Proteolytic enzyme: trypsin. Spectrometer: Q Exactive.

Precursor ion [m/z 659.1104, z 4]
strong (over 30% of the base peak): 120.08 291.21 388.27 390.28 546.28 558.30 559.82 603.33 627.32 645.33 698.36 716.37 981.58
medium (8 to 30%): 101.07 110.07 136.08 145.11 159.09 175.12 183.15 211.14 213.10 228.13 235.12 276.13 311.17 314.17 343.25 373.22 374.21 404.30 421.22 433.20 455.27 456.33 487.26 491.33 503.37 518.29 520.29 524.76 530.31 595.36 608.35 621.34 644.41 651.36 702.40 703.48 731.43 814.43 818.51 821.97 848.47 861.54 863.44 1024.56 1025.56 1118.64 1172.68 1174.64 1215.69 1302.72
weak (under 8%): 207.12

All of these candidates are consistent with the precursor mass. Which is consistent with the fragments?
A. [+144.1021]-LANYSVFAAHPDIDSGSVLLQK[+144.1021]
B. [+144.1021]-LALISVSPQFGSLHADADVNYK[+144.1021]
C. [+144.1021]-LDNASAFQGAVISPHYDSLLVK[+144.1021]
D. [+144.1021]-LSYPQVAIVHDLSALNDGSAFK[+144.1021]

Chosen: C ([+144.1021]-LDNASAFQGAVISPHYDSLLVK[+144.1021]). The counts of b and y ions that match are 2 for A, 2 for B, 18 for C and 1 for D.

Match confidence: 99%
Labelled peaks:
- imm(Q), 101.07
- imm(H), 110.07
- imm(F), 120.08
- imm(Y), 136.08
- cleaved tag, 145.11
- internal PH-28, 207.12
- internal GAV, 228.13
- internal PH, 235.12
- internal FQ, 276.13
- y1, 291.21
- b2, 373.22
- y2, 390.28
- b3, 487.26
- y3, 503.37
- a4, 530.31
- b4, 558.30
- y8^2, 559.82
- y9^2, 608.35
- b5-18, 627.32
- b5, 645.33
- b6-18, 698.36
- y5, 703.48
- b6, 716.37
- y6, 818.51
- y14^2, 821.97
- b7, 863.44
- y7, 981.58
- y8, 1118.64
- y9, 1215.69
- y10, 1302.72